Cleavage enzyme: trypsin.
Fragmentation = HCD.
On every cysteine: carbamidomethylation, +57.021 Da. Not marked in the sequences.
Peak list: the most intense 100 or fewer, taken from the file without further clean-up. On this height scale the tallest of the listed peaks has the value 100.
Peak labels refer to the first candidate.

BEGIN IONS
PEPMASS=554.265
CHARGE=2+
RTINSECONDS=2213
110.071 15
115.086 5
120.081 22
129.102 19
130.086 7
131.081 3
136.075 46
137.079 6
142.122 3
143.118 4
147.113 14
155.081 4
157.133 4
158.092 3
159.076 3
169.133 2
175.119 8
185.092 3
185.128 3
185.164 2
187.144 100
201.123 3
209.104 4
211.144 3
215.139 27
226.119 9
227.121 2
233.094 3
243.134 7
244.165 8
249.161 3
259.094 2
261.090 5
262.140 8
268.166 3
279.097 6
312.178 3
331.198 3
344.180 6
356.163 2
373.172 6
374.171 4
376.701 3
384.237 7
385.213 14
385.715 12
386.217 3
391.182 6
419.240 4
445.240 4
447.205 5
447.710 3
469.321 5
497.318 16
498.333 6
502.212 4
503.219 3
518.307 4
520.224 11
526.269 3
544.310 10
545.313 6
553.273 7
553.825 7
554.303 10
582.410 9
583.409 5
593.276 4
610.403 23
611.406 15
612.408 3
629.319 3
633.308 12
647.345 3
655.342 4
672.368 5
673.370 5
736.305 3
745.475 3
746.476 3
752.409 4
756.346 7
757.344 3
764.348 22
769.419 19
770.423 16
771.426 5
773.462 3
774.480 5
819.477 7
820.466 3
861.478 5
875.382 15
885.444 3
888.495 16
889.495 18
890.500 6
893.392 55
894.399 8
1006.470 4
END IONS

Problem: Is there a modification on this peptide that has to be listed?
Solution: No.

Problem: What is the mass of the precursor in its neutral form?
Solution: (m/z − 1.00728) × 2 = 1106.515 Da.

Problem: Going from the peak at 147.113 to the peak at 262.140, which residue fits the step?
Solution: That is a gap of 115.027, so it matches aspartate (D) (residue mass 115.027).

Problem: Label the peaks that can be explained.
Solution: 147.113 [y(1) +K]; 262.140 [y(2) +D]; 391.182 [y(3) +E]; 520.224 [y(4) +E]; 633.308 [y(5) +L]; 764.348 [y(6) +M]; 893.392 [y(7) +E]; 1006.470 [y(8) +L]; 215.139 [b(2) +TL]; 344.180 [b(3) +E]; 129.102 [y(1)-H2O]; 130.086 [y(1)-NH3]; 373.172 [y(3)-H2O]; 502.212 [y(4)-H2O]; 875.382 [y(7)-H2O]; 187.144 [a(2)]; 503.219 [int(EMLE)]; 894.399 [y(7) 13C]

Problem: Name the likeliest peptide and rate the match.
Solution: TLEMLEEDK - almost certain
Likely interfering peptide: RQVLLYDPQVNSPK, 3+, precursor 552.97. Ions: 244.165 [y(2)]; 331.198 [y(3)]; 384.237 [b(3)]; 445.240 [y(4)]; 497.318 [b(4)]; 544.310 [y(5)]; 610.403 [b(5)]; 672.368 [y(6)]; 769.419 [y(7)]; 773.462 [b(6)]; 888.495 [b(7)]